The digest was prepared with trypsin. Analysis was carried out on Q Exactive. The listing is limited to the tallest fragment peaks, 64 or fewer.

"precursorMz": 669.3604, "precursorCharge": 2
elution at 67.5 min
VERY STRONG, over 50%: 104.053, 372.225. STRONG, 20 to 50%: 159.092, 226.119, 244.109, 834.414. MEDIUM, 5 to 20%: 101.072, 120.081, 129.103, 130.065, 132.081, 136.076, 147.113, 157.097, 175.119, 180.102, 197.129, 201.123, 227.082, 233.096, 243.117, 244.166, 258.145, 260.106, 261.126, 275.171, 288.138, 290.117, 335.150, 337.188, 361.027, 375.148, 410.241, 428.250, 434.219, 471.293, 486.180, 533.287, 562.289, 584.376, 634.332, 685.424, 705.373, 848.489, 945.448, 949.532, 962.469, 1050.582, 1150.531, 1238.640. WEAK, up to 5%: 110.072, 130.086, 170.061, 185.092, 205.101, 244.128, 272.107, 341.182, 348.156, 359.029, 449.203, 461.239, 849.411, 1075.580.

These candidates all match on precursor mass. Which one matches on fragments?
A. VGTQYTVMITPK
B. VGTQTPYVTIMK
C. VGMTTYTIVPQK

Answer: C
b and y ion matches: 5 for A, 4 for B and 12 for C.

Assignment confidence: 99%
Peak labels: [(147.113, "y1+"), (275.171, "y2+"), (372.225, "y3+"), (471.293, "y4+"), (584.376, "y5+"), (685.424, "y6+"), (848.489, "y7+"), (949.532, "y8+"), (1050.582, "y9+"), (1238.640, "y11+"), (157.097, "b2+"), (288.138, "b3+"), (130.086, "y1-NH3+"), (258.145, "y2-NH3+"), (849.411, "b8-H2O+"), (129.103, "a2+"), (197.129, "VP internal"), (205.101, "MT-CO internal"), (226.119, "PQ internal"), (233.096, "MT internal"), (272.107, "GMT-H2O internal"), (290.117, "GMT internal"), (101.072, "immonium Q"), (104.053, "immonium M"), (136.076, "immonium Y")]